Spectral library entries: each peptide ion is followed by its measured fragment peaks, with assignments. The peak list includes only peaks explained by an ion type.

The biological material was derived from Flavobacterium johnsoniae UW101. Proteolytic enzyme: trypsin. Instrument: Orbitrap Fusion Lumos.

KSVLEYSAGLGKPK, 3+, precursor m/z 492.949
129.1012 | 100 (y1-H2O) / 599.3849 | 92 (y6) / 136.0747 | 86 (immonium Y) / 429.2804 | 76 (y4) / 244.1644 | 70 (y2) /
186.1226 | 64 (int GK) / 557.3268 | 61 (b5) / 670.4218 | 51 (y7) / 789.4112 | 35 (b7-H2O) / 757.4520 | 30 (y8) /
147.1117 | 24 (y1) / 807.4204 | 24 (b7) / 720.3900 | 24 (b6) / 143.1168 | 23 (int GL-CO) / 215.1377 | 20 (int LE-CO) /
542.3640 | 19 (y5) / 300.1946 | 18 (y6++) / 226.1539 | 17 (y2-H2O) / 428.2856 | 17 (b4) / 171.1117 | 15 (int GL) /
185.1637 | 15 (int VL-CO) / 539.3187 | 14 (b5-H2O) / 130.0854 | 14 (y1-NH3) / 335.7143 | 14 (y7++) / 935.4806 | 14 (b9) /
395.2083 | 12 (b7-H2O++) / 187.1063 | 11 (int SV) / 315.2004 | 11 (b3) / 271.6837 | 10 (y5++) / 213.1582 | 9 (int VL) /
243.1328 | 9 (int LE) / 1049.5620 | 9 (y10)
How sure: 0.99